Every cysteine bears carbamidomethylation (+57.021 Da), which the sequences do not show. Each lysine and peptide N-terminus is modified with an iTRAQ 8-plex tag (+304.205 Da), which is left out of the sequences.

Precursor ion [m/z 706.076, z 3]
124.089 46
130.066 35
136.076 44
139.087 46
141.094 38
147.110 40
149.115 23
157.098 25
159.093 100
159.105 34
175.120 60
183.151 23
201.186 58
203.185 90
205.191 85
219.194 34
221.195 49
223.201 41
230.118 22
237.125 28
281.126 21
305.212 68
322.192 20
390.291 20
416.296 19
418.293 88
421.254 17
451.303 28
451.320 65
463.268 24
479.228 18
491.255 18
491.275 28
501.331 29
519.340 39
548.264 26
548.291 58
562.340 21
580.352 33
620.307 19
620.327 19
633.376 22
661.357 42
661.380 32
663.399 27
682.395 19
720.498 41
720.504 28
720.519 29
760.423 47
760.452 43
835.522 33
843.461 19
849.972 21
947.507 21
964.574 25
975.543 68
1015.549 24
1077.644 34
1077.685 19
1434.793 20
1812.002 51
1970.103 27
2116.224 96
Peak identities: 136.076 Imm-Y, 175.120 y_1, 305.212 cleaved tag, 390.291 a_1, 418.293 b_1, 501.331 b_2-H2O, 519.340 b_2, 682.395 b_3, 720.504 y_3, 835.522 y_4, 849.972 y_11++, 964.574 y_5, 1077.644 y_6, 1434.793 y_9
Sequence: LTYTQQLEDLKR
ID confidence: 99%
Intensity explained: 22%; Bond coverage: 8 of 11; Precursor neutral mass: 2115.206 Da; Residues the ladder does not order: T4-Q6, L10-K11

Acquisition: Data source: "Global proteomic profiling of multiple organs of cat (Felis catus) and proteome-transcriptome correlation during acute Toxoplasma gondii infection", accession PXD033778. The sample originates from Felis catus. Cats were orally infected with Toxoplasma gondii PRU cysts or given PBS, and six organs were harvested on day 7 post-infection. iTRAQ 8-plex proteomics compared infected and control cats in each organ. Sample conditions: time: 7 days post-infection. Cleaved with trypsin. MS/MS acquired on TripleTOF 5600.